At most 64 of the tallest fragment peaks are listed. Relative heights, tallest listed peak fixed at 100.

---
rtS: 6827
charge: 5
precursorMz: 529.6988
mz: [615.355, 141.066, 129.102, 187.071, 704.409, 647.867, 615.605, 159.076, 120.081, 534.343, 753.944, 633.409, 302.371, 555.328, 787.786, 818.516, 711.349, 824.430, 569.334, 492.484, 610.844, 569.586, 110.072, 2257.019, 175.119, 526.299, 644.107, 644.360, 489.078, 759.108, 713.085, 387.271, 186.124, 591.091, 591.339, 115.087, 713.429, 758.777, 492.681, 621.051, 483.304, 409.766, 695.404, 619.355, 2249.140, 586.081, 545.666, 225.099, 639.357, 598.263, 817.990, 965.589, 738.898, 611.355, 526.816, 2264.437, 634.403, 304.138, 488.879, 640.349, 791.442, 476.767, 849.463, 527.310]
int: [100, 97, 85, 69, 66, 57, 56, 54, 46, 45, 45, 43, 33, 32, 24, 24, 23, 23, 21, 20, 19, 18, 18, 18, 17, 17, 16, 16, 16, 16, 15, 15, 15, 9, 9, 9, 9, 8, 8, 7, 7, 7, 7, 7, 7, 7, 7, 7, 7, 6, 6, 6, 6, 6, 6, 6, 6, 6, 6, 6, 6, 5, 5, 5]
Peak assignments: 175.12 -> y1; 387.27 -> y3; 534.34 -> y4; 633.41 -> y5; 409.77 -> y7++; 965.59 -> y8; 483.30 -> y8++; 526.82 -> y9++; 555.33 -> y10++; 619.36 -> y11++; 647.87 -> y12++; 704.41 -> y13++; 753.94 -> y14++; 817.99 -> y15++; 545.67 -> y15+++; 621.05 -> y17+++; 713.09 -> y19+++; 758.78 -> y20+++; 787.79 -> y21+++; 492.48 -> y22^5; 187.07 -> b2; 610.84 -> y11-NH3++; 639.36 -> y12-NH3++; 695.40 -> y13-H2O++; 159.08 -> a2; 186.12 -> GK internal; 225.10 -> SH internal; 598.26 -> PSHFE internal; 711.35 -> PSHFEL internal; 110.07 -> immonium H; 120.08 -> immonium F; 492.68 -> y22^5 13C; 759.11 -> y20+++ 13C
Assignment: ADPSHFELLKVLGQGSFGKVFLVR
ID confidence: 99%
Modifications: none
Mass error: +1.5 ppm
Explained intensity: 53%
Cleavages seen: 18 of 23
Taxon: Homo sapiens

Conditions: The analysed material came from Homo sapiens. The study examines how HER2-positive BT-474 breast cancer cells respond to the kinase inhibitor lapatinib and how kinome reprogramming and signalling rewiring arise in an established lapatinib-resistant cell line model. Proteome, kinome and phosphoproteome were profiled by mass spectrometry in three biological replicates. Recorded for this sample: material: cultured breast cancer cells. The digest was prepared with trypsin. Method used for fragmentation: HCD.